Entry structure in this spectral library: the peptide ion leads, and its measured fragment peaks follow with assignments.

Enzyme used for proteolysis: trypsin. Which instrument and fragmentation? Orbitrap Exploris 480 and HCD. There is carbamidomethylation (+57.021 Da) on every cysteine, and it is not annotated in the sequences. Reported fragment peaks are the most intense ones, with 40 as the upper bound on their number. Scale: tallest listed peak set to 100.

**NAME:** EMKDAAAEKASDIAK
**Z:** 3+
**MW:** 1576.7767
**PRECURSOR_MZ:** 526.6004
m/z (Th)	norm. int.	Ion
520.5968	100	p-H2O^3+
129.1025	71	y1-H2O
604.3311	28	y6
147.1131	26	y1
659.3548	20	y13^2+
595.3083	16	y12^2+
130.0867	14	y1-NH3
615.2770	14	b12-H2O^2+
102.0552	13	a1
218.1501	12	y2
732.4276	11	y7
331.2344	10	y3
233.0956	9	a2
533.2943	9	y5
483.5856	9	y14^3+
628.2773	8	b6-H2O
366.7165	8	y7^2+
699.3161	7	b7-H2O
185.0925	7
486.2019	7	b4-H2O
828.3581	6	b8-H2O
240.1346	6
557.2394	6	b5-H2O
514.5953	6
537.7950	5	y11^2+
167.0813	5
624.2817	4	b12^2+
861.4720	4	y8
514.2520	4	b10-H2O^2+
586.2985	4	y12-H2O^2+
658.3210	3
693.3448	3
657.8206	3
466.7560	3	y9^2+
717.3242	3	b7
675.3228	3
422.2337	3	y8-H2O^2+
457.2405	3
358.2056	3	y7-NH3^2+
434.2321	3
ID confidence: 0.99